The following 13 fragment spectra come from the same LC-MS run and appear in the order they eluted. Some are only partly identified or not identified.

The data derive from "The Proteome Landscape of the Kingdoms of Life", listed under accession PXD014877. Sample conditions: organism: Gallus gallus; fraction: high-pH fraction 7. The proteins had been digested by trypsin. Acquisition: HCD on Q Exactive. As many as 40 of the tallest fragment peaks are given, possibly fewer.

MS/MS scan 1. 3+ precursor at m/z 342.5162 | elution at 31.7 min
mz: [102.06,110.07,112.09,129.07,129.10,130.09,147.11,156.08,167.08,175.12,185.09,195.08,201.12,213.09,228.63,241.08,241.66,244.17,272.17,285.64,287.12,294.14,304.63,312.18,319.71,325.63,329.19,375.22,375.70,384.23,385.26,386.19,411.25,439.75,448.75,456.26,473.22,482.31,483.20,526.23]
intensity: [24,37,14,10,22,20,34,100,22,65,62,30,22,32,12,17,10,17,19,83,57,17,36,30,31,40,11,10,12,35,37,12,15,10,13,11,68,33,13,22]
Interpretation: EEERPPLR (confidence 0.95); or EEERPLPR (confidence 0.05)
Mass error: -3.3 ppm
Cleavages seen: 6 of 7
Marked peaks, assuming the first: 175.12 y1, 385.26 y3, 482.31 y4, 241.66 y4++, 319.71 y5++, 384.23 y6++, 448.75 y7++, 375.22 y6-H2O++, 439.75 y7-H2O++, 241.08 b2-H2O, 526.23 b4-H2O, 102.06 a1, 112.09 imm R-NH3

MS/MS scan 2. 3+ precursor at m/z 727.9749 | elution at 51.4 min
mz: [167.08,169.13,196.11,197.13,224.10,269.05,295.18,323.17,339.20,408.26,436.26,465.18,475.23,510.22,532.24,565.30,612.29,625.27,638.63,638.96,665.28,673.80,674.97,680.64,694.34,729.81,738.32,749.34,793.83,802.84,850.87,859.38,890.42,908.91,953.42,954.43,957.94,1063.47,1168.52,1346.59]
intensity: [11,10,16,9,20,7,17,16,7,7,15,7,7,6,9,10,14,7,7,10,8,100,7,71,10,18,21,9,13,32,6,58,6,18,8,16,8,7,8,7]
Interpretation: TS[+79.9663]PVLEEPGEGQEHHENGR (confidence 0.90); or T[+79.9663]SPVLEEPGEGQEHHENGR (confidence 0.05)
Mass error: -4.4 ppm
Cleavages seen: 11 of 18
Protein: DENN domain containing 4C (DENND4C, A0A8V0YX50)
Organism: Gallus gallus
Marked peaks, assuming the first: 475.23 y4, 612.29 y5, 749.34 y6, 1063.47 y9, 532.24 y9++, 625.27 y11++, 1346.59 y12, 673.80 y12++, 738.32 y13++, 802.84 y14++, 859.38 y15++, 908.91 y16++, 638.63 y17+++, 269.05 b2, 465.18 b4, 665.28 y12-NH3++, 793.83 y14-H2O++, 850.87 y15-NH3++, 169.13 int PV-CO, 197.13 int PV, 638.96 y17+++ isotope

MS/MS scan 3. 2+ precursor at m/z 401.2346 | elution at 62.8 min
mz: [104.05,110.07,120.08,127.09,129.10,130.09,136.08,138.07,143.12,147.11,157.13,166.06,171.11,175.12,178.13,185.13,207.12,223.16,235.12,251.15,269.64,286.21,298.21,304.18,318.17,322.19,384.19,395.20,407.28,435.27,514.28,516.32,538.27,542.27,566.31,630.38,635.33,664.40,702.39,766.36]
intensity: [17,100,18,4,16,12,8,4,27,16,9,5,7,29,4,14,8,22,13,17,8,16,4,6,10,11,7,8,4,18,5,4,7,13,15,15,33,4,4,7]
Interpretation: HGSLFLK (confidence 0.45); or HALYGLK (confidence 0.15); or HLGFSIK (confidence 0.10); or something else (confidence 0.30)
Marked peaks, assuming the first: 147.11 y1, 664.40 y6, 395.20 b4, 542.27 b5, 129.10 y1-H2O, 130.09 y1-NH3, 514.28 a5, 110.07 imm H, 120.08 imm F

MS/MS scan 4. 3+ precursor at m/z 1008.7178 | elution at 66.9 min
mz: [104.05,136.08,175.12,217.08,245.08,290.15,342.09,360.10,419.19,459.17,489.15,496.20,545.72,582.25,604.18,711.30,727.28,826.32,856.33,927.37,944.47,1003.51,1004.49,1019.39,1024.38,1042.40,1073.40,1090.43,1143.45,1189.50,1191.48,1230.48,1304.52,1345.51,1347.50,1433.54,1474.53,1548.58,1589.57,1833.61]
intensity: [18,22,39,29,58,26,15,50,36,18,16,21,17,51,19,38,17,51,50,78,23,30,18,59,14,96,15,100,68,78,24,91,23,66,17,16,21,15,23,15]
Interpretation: METNHNEYAVDEDEDSTDTDEYEDR as its M+2 isotope (confidence 0.99)
Cleavages seen: 19 of 24
Protein: F-box only protein 3 (FBXO3, A0A8V1A7K2)
Organism: Gallus gallus
Marked peaks: 175.12 y1, 290.15 y2, 419.19 y3, 582.25 y4, 711.30 y5, 826.32 y6, 927.37 y7, 1042.40 y8, 1143.45 y9, 1230.48 y10, 1345.51 y11, 1589.57 y13, 727.28 b6, 856.33 b7, 1019.39 b8, 1090.43 b9, 545.72 b9++, 1189.50 b10, 1304.52 b11, 1548.58 b13, 1024.38 y8-H2O, 1073.40 b9-NH3, 217.08 int TD, 245.08 int DE, 342.09 int DED-H2O, 360.10 int DED, 459.17 int VDED, 489.15 int DEDE, 104.05 imm M, 136.08 imm Y

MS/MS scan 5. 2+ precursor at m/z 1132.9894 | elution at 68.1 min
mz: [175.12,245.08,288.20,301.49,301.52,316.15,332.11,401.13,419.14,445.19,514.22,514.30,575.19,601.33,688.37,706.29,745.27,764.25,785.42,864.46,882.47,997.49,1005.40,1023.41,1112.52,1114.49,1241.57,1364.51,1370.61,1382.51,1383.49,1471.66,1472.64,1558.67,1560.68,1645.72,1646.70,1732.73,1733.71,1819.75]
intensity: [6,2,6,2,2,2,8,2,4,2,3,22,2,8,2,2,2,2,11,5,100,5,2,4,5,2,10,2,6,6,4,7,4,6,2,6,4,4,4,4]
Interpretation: ISDESSSSTEEDDPPSSPELR as its M+1 isotope (confidence 0.99)
Cleavages seen: 17 of 20
Protein: Zinc finger protein 687 (ZNF687, A0A8V1ALB3)
Organism: Gallus gallus
Marked peaks: 175.12 y1, 288.20 y2, 514.30 y4, 601.33 y5, 688.37 y6, 785.42 y7, 882.47 y8, 997.49 y9, 1112.52 y10, 1241.57 y11, 1370.61 y12, 1471.66 y13, 1558.67 y14, 1645.72 y15, 1732.73 y16, 316.15 b3, 445.19 b4, 706.29 b7, 1023.41 b10, 1382.51 b13, 864.46 y8-H2O, 514.22 b5-H2O, 1005.40 b10-H2O, 1364.51 b13-H2O, 245.08 int DE, 332.11 int SDE, 419.14 int SDES

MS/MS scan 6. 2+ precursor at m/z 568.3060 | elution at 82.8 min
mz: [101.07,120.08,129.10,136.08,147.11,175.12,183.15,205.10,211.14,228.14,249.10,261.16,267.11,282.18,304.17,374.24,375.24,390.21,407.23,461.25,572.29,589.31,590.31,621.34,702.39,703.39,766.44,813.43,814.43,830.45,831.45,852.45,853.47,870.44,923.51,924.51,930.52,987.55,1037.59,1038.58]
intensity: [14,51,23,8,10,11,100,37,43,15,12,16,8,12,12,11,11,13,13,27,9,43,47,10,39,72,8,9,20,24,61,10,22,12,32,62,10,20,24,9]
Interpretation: FGVQLQATNR as its M+2 isotope (confidence 0.90)
Cleavages seen: 7 of 9
Marked peaks: 175.12 y1, 390.21 y3, 461.25 y4, 589.31 y5, 702.39 y6, 830.45 y7, 205.10 b2, 304.17 b3, 813.43 y7-NH3, 101.07 imm Q, 120.08 imm F, 590.31 y5 isotope, 703.39 y6 isotope, 814.43 y7-NH3 isotope, 831.45 y7 isotope

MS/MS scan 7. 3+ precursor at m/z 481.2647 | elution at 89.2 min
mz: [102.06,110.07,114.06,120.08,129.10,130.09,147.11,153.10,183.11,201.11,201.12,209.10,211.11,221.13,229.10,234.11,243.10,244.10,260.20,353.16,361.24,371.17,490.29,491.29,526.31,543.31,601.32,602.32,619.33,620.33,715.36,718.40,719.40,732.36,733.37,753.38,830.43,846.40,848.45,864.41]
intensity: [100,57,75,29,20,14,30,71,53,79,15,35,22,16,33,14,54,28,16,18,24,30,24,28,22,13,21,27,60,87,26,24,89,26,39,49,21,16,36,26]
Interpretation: INEAFDLLHK[+57.0215]GK (confidence 0.25); or INEAFDLLH[+57.0215]KGK (confidence 0.10); or something else (confidence 0.65)
Marked peaks, assuming the first: 147.11 y1, 526.31 y4, 543.31 y9++, 129.10 y1-H2O, 130.09 y1-NH3, 211.11 b2-NH3, 102.06 imm E, 110.07 imm H, 120.08 imm F

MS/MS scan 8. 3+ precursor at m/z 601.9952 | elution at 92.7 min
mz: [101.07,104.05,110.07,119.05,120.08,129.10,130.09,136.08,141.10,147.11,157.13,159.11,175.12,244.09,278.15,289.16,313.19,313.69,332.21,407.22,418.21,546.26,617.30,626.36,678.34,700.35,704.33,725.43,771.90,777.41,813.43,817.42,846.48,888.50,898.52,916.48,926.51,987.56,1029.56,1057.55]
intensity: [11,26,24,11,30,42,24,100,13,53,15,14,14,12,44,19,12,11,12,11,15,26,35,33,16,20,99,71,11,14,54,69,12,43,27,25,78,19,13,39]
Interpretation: K[+57.0215]LQAQVYVLSAQEGGR (confidence 0.40); or something else (confidence 0.60)
Marked peaks: 175.12 y1, 289.16 y3, 418.21 y4, 546.26 y5, 617.30 y6, 704.33 y7, 817.42 y8, 916.48 y9, 626.36 b5, 313.69 b5++, 725.43 b6, 888.50 b7, 987.56 b8, 141.10 b2-H2O++, 244.09 int EGG, 313.19 int LQA, 101.07 imm Q, 136.08 imm Y

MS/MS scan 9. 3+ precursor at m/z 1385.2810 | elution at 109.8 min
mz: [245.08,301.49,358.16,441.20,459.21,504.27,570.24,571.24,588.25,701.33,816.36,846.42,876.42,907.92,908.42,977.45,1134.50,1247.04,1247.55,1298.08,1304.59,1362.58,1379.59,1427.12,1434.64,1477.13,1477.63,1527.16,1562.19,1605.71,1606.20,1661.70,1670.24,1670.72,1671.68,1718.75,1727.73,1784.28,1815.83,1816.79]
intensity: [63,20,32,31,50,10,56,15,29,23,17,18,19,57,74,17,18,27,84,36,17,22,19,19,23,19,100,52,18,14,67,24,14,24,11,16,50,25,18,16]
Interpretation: DELTELDQSAVTEETPEGEEHPPADSEN[+0.9840]KENEVEEVK (confidence 0.80); or something else (confidence 0.20)
Marked peaks: 504.27 y4, 846.42 y7, 1434.64 y12, 907.92 y16++, 1247.04 y22++, 1477.13 y26++, 1562.19 y28++, 1605.71 y29++, 245.08 b2, 358.16 b3, 459.21 b4, 588.25 b5, 701.33 b6, 816.36 b7, 1718.75 y31-NH3++, 441.20 b4-H2O, 570.24 b5-H2O, 1816.79 b33-H2O++, 1379.59 parent-NH3+++, 908.42 y16++ isotope

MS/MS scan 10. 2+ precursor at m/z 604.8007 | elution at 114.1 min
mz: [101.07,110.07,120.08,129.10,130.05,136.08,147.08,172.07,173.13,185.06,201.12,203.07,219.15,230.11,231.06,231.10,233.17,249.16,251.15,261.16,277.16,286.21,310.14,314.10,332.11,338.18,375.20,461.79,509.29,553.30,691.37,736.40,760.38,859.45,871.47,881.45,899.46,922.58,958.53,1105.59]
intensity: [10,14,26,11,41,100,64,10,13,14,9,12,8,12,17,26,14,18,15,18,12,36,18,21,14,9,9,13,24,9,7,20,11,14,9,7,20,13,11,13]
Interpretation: LHSLLGDYYQ (confidence 0.99)
Mass error: -0.4 ppm
Cleavages seen: 5 of 9
Marked peaks: 147.08 y1, 310.14 y2, 251.15 b2, 338.18 b3, 736.40 b7, 899.46 b8, 130.05 y1-NH3, 881.45 b8-H2O, 871.47 a8, 173.13 int SL-CO, 201.12 int SL, 101.07 imm Q, 110.07 imm H, 136.08 imm Y

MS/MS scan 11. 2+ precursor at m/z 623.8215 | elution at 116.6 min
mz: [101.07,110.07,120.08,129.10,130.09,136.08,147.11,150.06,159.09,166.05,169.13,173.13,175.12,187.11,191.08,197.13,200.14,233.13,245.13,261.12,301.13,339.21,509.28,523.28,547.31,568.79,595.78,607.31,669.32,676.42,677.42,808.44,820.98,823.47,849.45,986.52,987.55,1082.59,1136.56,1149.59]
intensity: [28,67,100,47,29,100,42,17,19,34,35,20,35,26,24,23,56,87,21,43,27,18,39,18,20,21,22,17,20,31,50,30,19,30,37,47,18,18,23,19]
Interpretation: PYYYIADITK (confidence 0.99)
Mass error: +0.2 ppm
Cleavages seen: 5 of 9
Protein: Histone-lysine N-methyltransferase SETDB1 (SETDB1, A0A8V1AH56)
Organism: Gallus gallus
Marked peaks: 147.11 y1, 547.31 y5, 823.47 y7, 986.52 y8, 1149.59 y9, 261.12 b2, 129.10 y1-H2O, 130.09 y1-NH3, 233.13 a2, 136.08 imm Y

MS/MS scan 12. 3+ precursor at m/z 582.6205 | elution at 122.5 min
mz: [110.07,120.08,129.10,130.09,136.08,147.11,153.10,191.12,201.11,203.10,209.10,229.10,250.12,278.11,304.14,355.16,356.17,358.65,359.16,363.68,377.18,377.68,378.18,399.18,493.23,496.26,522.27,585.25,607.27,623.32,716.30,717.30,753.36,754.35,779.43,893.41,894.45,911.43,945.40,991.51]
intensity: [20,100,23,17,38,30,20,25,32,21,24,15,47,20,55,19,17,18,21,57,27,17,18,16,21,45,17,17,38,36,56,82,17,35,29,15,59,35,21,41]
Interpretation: AHFHNFPN[+0.9840]GVTDFIK as its M+1 isotope (confidence 0.90)
Cleavages seen: 8 of 14
Protein: Transportin-1 (TNPO1, A0A8V0YCW3)
Organism: Gallus gallus
Marked peaks: 147.11 y1, 779.43 y7, 894.45 y8, 991.51 y9, 496.26 y9++, 209.10 b2, 356.17 b3, 493.23 b4, 607.27 b5, 304.14 b5++, 754.35 b6, 377.68 b6++, 129.10 y1-H2O, 130.09 y1-NH3, 399.18 int FHN, 585.25 int PN[+0.9840]GVTD, 110.07 imm H, 120.08 imm F, 378.18 b6++ isotope

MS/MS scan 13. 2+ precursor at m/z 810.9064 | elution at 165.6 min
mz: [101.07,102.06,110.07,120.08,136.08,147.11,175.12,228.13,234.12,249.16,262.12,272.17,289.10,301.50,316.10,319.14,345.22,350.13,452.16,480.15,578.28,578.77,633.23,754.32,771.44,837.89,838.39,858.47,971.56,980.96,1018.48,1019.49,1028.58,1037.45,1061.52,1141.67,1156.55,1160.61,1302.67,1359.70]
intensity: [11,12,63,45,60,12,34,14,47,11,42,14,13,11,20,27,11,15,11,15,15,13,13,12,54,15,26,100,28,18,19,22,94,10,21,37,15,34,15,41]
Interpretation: not identified